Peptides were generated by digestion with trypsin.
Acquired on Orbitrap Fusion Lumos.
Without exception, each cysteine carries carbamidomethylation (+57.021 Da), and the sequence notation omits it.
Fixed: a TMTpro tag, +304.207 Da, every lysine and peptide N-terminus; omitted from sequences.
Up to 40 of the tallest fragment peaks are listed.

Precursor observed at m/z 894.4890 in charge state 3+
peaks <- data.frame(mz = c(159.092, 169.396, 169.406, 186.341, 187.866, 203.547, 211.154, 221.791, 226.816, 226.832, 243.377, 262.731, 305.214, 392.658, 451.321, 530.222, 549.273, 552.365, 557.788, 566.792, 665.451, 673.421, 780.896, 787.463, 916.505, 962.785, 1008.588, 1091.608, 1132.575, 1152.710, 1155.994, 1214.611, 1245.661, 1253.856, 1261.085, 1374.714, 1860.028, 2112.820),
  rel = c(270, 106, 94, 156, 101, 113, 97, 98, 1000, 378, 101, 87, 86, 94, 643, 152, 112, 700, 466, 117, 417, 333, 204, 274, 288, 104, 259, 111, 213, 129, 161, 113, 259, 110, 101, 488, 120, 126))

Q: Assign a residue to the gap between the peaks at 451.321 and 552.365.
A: Measured gap 101.044 versus residue mass 101.048: a match to threonine (T).

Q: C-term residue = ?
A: Lysine, written K.

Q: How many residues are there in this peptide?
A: The peptide has 18 residues.

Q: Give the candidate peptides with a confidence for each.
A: TGPLNESELEWLDDILTK (0.99)

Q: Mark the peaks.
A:
m/z 451.321: y1+
m/z 552.365: y2+
m/z 665.451: y3+
m/z 1008.588: y6+
m/z 673.421: b4+
m/z 787.463: b5+
m/z 916.505: b6+
m/z 1132.575: b8+
m/z 1245.661: b9+
m/z 1374.714: b10+
m/z 530.222: internal-WLDD
m/z 159.092: W immonium
m/z 305.214: cleaved tag

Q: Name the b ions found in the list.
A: b4, b5, b6, b8, b9 and b10.